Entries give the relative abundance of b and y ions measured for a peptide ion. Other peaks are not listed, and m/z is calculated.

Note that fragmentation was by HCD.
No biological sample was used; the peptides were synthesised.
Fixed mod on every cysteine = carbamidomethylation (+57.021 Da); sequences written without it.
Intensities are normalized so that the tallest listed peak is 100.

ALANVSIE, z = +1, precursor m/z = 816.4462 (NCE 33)
BEGIN PEAKS
148.060 (9) <y1>
185.128 (69) <b2>
256.166 (41) <b3>
261.145 (17) <y2>
348.177 (10) <y3>
370.208 (100) <b4>
447.245 (5) <y4>
469.277 (82) <b5>
556.309 (23) <b6>
669.393 (4) <b7>
END PEAKS

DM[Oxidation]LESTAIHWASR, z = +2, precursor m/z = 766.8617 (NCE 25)
BEGIN PEAKS
175.119 (11) <y1>
262.151 (11) <y2>
263.070 (89) <b2>
333.188 (44) <y3>
376.154 (44) <b3>
505.196 (44) <b4>
519.267 (56) <y4>
579.289 (11) <y10²⁺>
635.831 (56) <y11²⁺>
656.326 (100) <y5>
709.348 (33) <y12²⁺>
764.313 (11) <b7>
769.410 (56) <y6>
840.448 (44) <y7>
941.495 (33) <y8>
1014.456 (22) <b9>
1028.527 (89) <y9>
1157.570 (56) <y10>
1200.535 (11) <b10>
1270.654 (33) <y11>
END PEAKS

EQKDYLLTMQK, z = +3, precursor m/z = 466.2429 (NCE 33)
BEGIN PEAKS
136.075 (54) <imm(Y)>
147.113 (13) <y1>
254.133 (4) <y4²⁺>
258.108 (3) <b2>
275.171 (31) <y2>
310.675 (3) <y5²⁺>
386.203 (1) <b3>
389.193 (3) <b6²⁺>
406.212 (38) <y3>
501.230 (6) <b4>
507.260 (100) <y4>
570.310 (3) <y9²⁺>
620.344 (66) <y5>
664.294 (14) <b5>
733.428 (4) <y6>
777.378 (9) <b6>
END PEAKS